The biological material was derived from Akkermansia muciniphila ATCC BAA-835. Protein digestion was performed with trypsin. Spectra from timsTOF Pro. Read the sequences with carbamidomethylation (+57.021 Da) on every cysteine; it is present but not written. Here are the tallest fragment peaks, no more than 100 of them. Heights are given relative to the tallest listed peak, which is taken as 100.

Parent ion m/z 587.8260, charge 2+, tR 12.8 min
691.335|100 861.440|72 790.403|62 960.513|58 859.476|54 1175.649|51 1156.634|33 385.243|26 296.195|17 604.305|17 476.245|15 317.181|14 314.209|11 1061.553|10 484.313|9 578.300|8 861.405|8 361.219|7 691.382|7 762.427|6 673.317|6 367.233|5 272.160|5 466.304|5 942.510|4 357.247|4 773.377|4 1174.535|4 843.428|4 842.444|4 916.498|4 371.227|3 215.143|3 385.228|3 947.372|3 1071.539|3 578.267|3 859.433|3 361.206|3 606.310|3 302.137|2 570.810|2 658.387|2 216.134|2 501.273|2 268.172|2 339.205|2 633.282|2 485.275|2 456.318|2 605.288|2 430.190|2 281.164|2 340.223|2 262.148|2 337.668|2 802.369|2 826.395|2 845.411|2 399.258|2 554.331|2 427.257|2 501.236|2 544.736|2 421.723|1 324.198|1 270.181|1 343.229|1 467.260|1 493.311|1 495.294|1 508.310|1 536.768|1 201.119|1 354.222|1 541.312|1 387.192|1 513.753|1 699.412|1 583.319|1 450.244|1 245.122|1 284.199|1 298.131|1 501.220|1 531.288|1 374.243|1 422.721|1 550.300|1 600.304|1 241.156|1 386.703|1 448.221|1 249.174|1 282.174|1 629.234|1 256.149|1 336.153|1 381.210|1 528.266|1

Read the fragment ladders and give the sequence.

Since the precursor at m/z 587.8260 has charge 2+, its neutral mass is 1173.637 Da.

From a start of water plus a proton (19.018), the y ions read from the C-terminal end:
y2 262.148: +243.130 = a gap that fits D + K, or R + S (order open)
y3 361.219: +99.071 = V
y4 476.245: +115.026 = D
y5 604.305: +128.060 = Q
y6 691.335: +87.030 = S
y7 790.403: +99.068 = V
y8 861.440: +71.037 = A
y9 960.513: +99.073 = V
y10 1061.553: +101.040 = T
From the end of the y ladder to the whole peptide (MH+): 113.09 = L/I

b ladder as read from the N-terminus, with a proton (1.007) as the base:
b2 215.143: +214.136 = a gap that fits L/I + T (order open)
b3 314.209: +99.066 = V
b4 385.243: +71.034 = A
b5 484.313: +99.070 = V
b7 699.412: +215.099 = a gap that fits N + T, or Q + S (order open)

These steps get as far as LTVAVSQDV<243.130>, leaving the gaps open. L stands for leucine or isoleucine, which have the same mass.

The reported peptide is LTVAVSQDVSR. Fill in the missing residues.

SR accounts for the 243.130 gap (calc. 243.133).
The whole peptide comes to 1173.635 Da, against 1173.637 measured.

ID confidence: high
Explained peaks:
262.148: y2+
361.219: y3+
476.245: y4+
604.305: y5+
691.335: y6+
790.403: y7+
861.440: y8+
960.513: y9+
1061.553: y10+
531.288: y10++
215.143: b2+
314.209: b3+
385.243: b4+
484.313: b5+
699.412: b7+
245.122: y2-NH3+
673.317: y6-H2O+
773.377: y7-NH3+
386.703: y7-H2O++
387.192: y7-NH3++
843.428: y8-H2O+
942.510: y9-H2O+
296.195: b3-H2O+
367.233: b4-H2O+
466.304: b5-H2O+
357.247: a4+
456.318: a5+
270.181: int. VAV
272.160: int. TVA
371.227: int. TVAV
430.190: int. VSQD